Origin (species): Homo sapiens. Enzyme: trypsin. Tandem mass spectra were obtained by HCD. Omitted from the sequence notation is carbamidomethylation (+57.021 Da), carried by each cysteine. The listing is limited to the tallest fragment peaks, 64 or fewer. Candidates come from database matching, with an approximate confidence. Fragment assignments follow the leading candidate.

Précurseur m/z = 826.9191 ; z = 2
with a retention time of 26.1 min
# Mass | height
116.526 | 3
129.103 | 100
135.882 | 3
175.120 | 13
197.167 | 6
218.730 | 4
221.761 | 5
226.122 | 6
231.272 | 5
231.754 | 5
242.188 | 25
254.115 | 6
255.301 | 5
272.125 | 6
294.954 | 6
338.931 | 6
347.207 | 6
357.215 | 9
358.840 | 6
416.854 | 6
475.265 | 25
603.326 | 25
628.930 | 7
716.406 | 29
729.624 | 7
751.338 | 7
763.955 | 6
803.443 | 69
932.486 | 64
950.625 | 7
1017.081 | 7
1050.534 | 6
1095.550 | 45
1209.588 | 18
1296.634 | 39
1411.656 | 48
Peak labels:
ion	m/z
y1	175.120
y3	347.207
y4	475.265
y5	603.326
y6	716.406
y7	803.443
y8	932.486
y9	1095.550
y10	1209.588
y11	1296.634
y12	1411.656
b2	242.188
b3	357.215
First choice: LKN(deam)SNYESIQQTAR (99%)
Calculated monoisotopic mass: 1651.8166 Da
Error: +4.3 ppm
Explained intensity: 65%
Bonds covered: 11 of 13
Species: Homo sapiens
Residues whose order the peaks leave open: L1-K2, T12-A13